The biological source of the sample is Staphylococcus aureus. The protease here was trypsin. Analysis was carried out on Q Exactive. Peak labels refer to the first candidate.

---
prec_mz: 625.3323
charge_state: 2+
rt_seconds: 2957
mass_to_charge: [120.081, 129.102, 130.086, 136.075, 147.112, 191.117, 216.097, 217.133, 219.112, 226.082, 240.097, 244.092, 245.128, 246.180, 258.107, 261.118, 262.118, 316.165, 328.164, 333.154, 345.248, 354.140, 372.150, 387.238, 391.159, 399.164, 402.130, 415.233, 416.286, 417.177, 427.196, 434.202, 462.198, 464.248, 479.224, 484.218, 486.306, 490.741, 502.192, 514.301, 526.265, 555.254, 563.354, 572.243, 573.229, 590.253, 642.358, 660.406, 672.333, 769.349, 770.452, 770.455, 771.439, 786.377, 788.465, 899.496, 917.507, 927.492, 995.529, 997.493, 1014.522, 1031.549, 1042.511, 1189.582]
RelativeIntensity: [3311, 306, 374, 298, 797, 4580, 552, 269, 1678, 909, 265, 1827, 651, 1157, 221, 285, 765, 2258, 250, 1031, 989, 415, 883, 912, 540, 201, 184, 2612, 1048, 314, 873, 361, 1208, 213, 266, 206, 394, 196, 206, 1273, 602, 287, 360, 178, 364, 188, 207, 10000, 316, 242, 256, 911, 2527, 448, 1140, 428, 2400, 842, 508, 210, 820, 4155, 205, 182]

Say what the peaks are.
147.112: y1 +K, 246.180: y2 +V, 345.248: y3 +V, 416.286: y4 +A, 563.354: y5 +F, 660.406: y6 +P, 788.465: y7 +Q, 917.507: y8 +E, 1031.549: y9 +N, 219.112: b2 +AF, 333.154: b3 +N, 462.198: b4 +E, 590.253: b5 +Q, 129.102: y1-H2O, 130.086: y1-NH3, 771.439: y7-NH3, 899.496: y8-H2O, 1014.522: y9-NH3, 572.243: b5-H2O, 573.229: b5-NH3, 191.117: a2, 434.202: a4, 216.097: internal-NE-CO, 217.133: internal-PF-CO, 226.082: internal-NE-H2O, 240.097: internal-EQ-H2O, 244.092: internal-NE, 245.128: internal-PF, 258.107: internal-EQ, 262.118: internal-FN, 316.165: internal-PFA, 354.140: internal-NEQ-H2O, 372.150: internal-NEQ, 391.159: internal-FNE, 415.233: internal-PFAV, 514.301: internal-PFAVV, 120.081: immonium F

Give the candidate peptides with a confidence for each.
AFNEQPFAVVK (0.99)

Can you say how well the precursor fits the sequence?
We calculate m/z 625.3324, so the error is -0.2 ppm.

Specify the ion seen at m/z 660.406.
m/z 660.406 is assigned as y6, that is, the last 6 residues (PFAVVK), charge 1+.

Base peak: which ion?
That's y6 at m/z 660.406, in other words the last 6 residues (PFAVVK), charge 1+.

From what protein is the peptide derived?
Bifunctional autolysin (atl, P0C5Z8), residues 974 to 984 (shared; other genes: 16).